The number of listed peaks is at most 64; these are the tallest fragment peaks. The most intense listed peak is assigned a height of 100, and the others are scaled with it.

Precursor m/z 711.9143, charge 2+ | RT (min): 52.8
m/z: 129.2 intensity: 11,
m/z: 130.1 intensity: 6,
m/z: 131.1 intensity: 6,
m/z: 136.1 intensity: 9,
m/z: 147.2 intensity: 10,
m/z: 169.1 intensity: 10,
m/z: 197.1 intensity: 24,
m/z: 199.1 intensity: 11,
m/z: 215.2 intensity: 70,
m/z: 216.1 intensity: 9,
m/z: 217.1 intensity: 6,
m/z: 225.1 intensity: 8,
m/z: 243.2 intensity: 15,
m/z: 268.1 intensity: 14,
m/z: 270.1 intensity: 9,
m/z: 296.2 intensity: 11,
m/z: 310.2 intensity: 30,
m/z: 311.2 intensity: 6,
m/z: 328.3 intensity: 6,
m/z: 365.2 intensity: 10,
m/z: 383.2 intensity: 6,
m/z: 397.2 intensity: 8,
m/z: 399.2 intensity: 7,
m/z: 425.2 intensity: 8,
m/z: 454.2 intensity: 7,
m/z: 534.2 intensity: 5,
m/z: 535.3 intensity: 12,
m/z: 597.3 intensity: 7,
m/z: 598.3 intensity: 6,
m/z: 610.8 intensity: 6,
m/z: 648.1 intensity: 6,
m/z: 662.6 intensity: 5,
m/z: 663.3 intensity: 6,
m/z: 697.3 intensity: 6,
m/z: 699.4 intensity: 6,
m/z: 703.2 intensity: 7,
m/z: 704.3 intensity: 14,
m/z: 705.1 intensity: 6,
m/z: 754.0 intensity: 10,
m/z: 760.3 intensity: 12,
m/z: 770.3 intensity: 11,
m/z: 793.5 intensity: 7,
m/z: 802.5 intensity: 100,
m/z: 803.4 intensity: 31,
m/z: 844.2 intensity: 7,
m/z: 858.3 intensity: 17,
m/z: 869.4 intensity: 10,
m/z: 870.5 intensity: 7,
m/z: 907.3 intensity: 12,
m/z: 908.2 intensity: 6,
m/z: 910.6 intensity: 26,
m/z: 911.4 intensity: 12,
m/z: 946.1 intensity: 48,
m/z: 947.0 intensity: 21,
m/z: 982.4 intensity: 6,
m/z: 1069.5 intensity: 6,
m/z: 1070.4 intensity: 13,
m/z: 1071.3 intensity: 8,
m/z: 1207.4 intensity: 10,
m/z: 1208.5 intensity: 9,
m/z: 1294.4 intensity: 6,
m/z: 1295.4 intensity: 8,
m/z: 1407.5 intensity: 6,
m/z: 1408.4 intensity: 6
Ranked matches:
#1 EVVLLVATEGQVR(+10) | 0.70
Measured neutral mass: 1421.814 Da
Assignments: b3-H2O (310.2), b3 (328.3), y6 (699.4), y7 (770.3), y8 (869.4), y8+i (870.5)

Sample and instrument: Taxon: Sus scrofa domesticus. Recorded for this sample: material: articular cartilage explant; medium: SILAC DMEM with 10% dialyzed FBS, heavy arginine and lysine. The peptides result from digestion with trypsin. The peptide ions were fragmented by HCD; the mass spectrometer was Orbitrap Fusion Lumos. Fragment tolerance: 0.5 m/z.